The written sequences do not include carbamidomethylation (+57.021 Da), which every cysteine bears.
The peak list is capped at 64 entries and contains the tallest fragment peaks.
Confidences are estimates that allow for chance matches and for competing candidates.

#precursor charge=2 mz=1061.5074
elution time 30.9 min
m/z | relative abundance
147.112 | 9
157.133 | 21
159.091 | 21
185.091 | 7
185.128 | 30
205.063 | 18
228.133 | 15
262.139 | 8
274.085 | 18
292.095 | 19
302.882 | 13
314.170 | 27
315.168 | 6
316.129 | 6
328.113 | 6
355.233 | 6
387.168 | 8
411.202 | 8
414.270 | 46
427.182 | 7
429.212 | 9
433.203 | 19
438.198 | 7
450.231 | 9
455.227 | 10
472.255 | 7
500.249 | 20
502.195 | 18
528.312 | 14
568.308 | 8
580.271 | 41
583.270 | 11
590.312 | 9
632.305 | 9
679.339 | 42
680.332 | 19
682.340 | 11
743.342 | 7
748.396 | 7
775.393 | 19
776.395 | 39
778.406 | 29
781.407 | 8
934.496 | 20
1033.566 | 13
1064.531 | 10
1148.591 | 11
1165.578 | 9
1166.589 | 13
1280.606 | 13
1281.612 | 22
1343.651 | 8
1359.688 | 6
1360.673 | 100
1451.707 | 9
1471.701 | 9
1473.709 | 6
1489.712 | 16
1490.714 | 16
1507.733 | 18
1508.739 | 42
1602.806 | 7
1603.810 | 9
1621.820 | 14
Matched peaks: y1+ (147.112), b2+ (205.063), LN internal (228.133), y2+ (262.139), b3-H2O+ (274.085), b3+ (292.095), SLN internal (315.168), PDN(deam) internal (328.113), VGVV internal (355.233), b4-H2O+ (387.168), PDN(deam)V internal (427.182), y4+ (433.203), b5-CH4SO+ (455.227), b5-NH3+ (502.195), b6-CH4SO+ (568.308), y5+ (580.271), PDN(deam)VGV internal (583.270), b6+ (632.305), y6+ (679.339), b7-H2O+ (743.342), y7+ (778.406), y9+ (934.496), y10+ (1033.566), y11+ (1148.591), y13-NH3+ (1343.651), y13+ (1360.673), y14-H2O+ (1471.701), y14+ (1489.712), y14+ 13C (1490.714), y15+ (1602.806), y15+ 13C (1603.810)
Top candidate: GM(ox)SLNLEPDN(deam)VGVVVFGNDK via the M+1 peak
How sure: high
Theoretical neutral mass: 2120.0096 Da; Taxon: Mus musculus; Neutral mass: 2121.000 Da (M+1 peak)

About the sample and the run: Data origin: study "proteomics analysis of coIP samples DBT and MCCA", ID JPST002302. Source organism: Mus musculus. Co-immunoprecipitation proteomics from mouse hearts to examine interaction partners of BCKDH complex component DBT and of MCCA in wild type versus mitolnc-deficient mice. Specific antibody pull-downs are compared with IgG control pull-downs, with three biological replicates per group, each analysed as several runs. Sample details: genotype: wild type; treatment: anti-MCCA antibody pull-down. The digest was prepared with trypsin. Note that the data were acquired on Q Exactive with HCD fragmentation.